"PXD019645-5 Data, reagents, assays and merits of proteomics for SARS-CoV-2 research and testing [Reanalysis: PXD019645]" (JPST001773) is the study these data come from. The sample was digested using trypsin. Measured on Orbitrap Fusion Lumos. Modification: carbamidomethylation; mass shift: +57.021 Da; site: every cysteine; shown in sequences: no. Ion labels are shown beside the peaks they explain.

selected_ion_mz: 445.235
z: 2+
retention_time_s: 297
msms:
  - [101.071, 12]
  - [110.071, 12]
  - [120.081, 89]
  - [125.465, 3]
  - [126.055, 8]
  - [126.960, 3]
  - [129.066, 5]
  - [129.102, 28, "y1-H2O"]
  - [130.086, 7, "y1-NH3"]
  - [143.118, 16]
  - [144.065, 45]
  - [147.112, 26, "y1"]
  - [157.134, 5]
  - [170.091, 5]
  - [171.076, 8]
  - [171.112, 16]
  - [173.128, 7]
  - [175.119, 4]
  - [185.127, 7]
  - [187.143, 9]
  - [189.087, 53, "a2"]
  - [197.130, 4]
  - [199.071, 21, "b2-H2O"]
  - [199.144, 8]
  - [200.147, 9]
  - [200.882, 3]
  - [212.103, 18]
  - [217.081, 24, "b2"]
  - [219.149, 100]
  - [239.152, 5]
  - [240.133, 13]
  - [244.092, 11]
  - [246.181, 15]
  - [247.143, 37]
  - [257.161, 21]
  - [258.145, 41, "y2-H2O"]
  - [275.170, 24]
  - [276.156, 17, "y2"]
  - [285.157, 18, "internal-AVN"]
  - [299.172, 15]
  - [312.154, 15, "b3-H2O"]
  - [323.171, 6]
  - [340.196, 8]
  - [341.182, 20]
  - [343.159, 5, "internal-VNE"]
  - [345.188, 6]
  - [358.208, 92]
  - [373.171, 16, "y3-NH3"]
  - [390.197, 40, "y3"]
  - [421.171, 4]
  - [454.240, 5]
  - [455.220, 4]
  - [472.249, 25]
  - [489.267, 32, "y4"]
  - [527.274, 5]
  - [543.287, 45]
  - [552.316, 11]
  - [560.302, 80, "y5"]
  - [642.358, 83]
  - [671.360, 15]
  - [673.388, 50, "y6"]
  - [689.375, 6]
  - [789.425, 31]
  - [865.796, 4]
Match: DTLAVNEK
Posterior probability: 99%
Not ruled out: none in contention
Elemental formula: C37H64N10O15
Theoretical neutral mass: 888.4553 Da
Intensity explained: 34%
Cleavages seen: 6 of 7
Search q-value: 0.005
Observed mass: 888.455 Da
Order not shown by the fragments: D1-T2